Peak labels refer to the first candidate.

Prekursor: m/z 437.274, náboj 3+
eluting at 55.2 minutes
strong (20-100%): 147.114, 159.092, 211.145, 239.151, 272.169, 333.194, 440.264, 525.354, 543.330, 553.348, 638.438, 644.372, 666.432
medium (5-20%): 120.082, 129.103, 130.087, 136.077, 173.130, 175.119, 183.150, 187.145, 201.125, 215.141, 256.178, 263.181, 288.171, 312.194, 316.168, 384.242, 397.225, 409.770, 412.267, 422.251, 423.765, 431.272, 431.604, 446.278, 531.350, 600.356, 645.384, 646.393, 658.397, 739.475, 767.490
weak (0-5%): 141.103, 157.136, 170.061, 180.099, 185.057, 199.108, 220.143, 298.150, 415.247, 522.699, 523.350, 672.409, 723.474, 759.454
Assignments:
147.114,y1 +K
333.194,y2 +W
446.278,y3 +L
543.330,y4 +P
272.169,y4 2+
256.178,b2 +VR
440.264,b4 +PS
553.348,b5 +L
666.432,b6 +L
384.242,b7 2+ +T
129.103,y1-H2O
130.087,y1-NH3
316.168,y2-NH3
239.151,b2-NH3
422.251,b4-H2O
423.765,b8-H2O 2+
412.267,a4
525.354,a5
638.438,a6
431.272,precursor-H2O 3+
173.130,int SL-CO
183.150,int PL-CO
187.145,int LT-CO
199.108,int TP
201.125,int SL
211.145,int PL
215.141,int LT
312.194,int LTP
397.225,int PLW
159.092,Imm-W
431.604,precursor-H2O 3+ 13C
Possible sequences: {"VRPSLLTPLWK": "firm, 99%"}
PTMs: none | Chemical formula: C63H104N16O14 | Cleavages seen: 8 of 10 | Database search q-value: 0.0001 | Protein match: 5-demethoxyubiquinone hydroxylase, mitochondrial (CAT5, P41735) | Measured neutral mass: 1308.800 Da | Order not fixed by the main ion series: V1-R2, P3-S4

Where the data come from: Biological source: Saccharomyces cerevisiae. The study screens AMPylated (and phosphorylated) proteins in yeast mitochondria from wild-type cells and cells lacking the SelO-family AMPylase Fmp40. Percoll-purified mitochondria from both strains were analysed label-free, alongside Trx3-myc pull-downs from both backgrounds. A role for Atp16 serine 29 modification in ATP synthase coupling was then tested with point mutants. Percoll-gradient purified mitochondria from YPGlyA-grown cells, guanidine lysis, acetone precipitation, tryptic digestion; Evosep One with Orbitrap Exploris 480, DDA positive mode; searches include phosphoadenosine (HKSTY) and phosphorylation variable modifications. Conditions of this sample: material: mitochondria; genotype: fmp40 deletion; method: Orbitrap Exploris 480, DDA positive mode. Digestion protease: trypsin. Fragment ions were generated by HCD.